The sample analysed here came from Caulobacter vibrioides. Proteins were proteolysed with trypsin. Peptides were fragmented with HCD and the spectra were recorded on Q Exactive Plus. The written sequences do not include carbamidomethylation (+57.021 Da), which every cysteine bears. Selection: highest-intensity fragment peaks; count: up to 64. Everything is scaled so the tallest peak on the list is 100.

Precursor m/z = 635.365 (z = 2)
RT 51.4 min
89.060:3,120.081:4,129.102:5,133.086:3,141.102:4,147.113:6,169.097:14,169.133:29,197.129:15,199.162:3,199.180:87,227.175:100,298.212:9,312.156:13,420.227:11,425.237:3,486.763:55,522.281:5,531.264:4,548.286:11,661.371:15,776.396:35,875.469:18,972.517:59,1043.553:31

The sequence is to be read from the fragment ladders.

Neutral precursor mass: 1268.715 Da, from m/z 635.365 at charge 2+.

y ladder from the C-terminus, baseline water + proton = 19.018:
y1 147.113: +128.095 = K
y3 420.227: +273.114 = possibly C(+57.02) + L/I, or S + W (order not shown)
y4 548.286: +128.059 = Q
y5 661.371: +113.085 = L/I
y6 776.396: +115.025 = D
y7 875.469: +99.073 = V
y8 972.517: +97.048 = P
y9 1043.553: +71.036 = A
Delta mass, final y ion to intact peptide (MH+): 226.17 = tentatively L/I + L/I

b ions in order from the N-terminus, measured from a proton (1.007):
b2 227.175: +226.168 = tentatively L/I + L/I
b3 298.212: +71.037 = A

What the steps support is [gap 226.168]APVDLQ[gap 273.114]K; they leave the rest open. Mass does not tell L from I, so L stands for either.

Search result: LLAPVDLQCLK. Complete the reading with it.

LL weighs 226.168, for the gap of 226.168.
C(cam)L weighs 273.115, for the gap of 273.114.
Whole peptide: calculated 1268.716 Da, measured 1268.715.

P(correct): 0.99
Assigned peaks: 147.11 y_1; 420.23 y_3; 548.29 y_4; 661.37 y_5; 776.40 y_6; 875.47 y_7; 972.52 y_8; 486.76 y_8^2+; 1043.55 y_9; 522.28 y_9^2+; 227.18 b_2; 298.21 b_3; 129.10 y_1-H2O; 531.26 y_4-NH3; 199.18 a_2; 141.10 internal-AP-CO; 169.10 internal-AP; 169.13 internal-PV-CO; 197.13 internal-PV; 312.16 internal-PVD; 425.24 internal-PVDL